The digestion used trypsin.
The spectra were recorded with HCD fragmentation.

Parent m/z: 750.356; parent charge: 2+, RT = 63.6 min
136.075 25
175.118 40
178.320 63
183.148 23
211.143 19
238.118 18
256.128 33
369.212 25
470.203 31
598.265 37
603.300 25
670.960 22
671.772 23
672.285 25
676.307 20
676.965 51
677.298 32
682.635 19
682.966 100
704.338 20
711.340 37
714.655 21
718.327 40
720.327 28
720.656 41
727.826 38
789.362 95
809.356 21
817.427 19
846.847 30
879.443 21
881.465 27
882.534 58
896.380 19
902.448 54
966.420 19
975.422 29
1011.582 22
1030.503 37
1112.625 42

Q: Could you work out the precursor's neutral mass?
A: Neutral mass = 2 × (m/z − 1.00728) = 1498.697 Da.

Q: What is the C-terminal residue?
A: R, arginine.

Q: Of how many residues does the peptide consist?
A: It has 11 residues.

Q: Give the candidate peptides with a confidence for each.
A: C(nem)LQQIADYQHR (prob. 99%)

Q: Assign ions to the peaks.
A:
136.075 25 imm Y
175.118 40 y1
178.320 63 ?
183.148 23 ?
211.143 19 ?
238.118 18 ?
256.128 33 ?
369.212 25 ?
470.203 31 b3
598.265 37 b4
603.300 25 y4
670.960 22 ?
671.772 23 ?
672.285 25 ?
676.307 20 ?
676.965 51 ?
677.298 32 ?
682.635 19 ?
682.966 100 ?
704.338 20 ?
711.340 37 b5
714.655 21 ?
718.327 40 y5
720.327 28 ?
720.656 41 ?
727.826 38 ?
789.362 95 y6
809.356 21 ?
817.427 19 ?
846.847 30 ?
879.443 21 ?
881.465 27 ?
882.534 58 ?
896.380 19 ?
902.448 54 y7
966.420 19 ?
975.422 29 ?
1011.582 22 ?
1030.503 37 y8
1112.625 42 ?

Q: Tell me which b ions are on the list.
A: b3, b4 and b5.

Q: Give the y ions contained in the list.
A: y1, y4, y5, y6, y7 and y8.

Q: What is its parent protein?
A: RNA helicase (RHTO0S_15e03466g, A0A061BD81, Rhodotorula toruloides), residues 314 to 324; the same sequence is also encoded elsewhere (other genes: 2).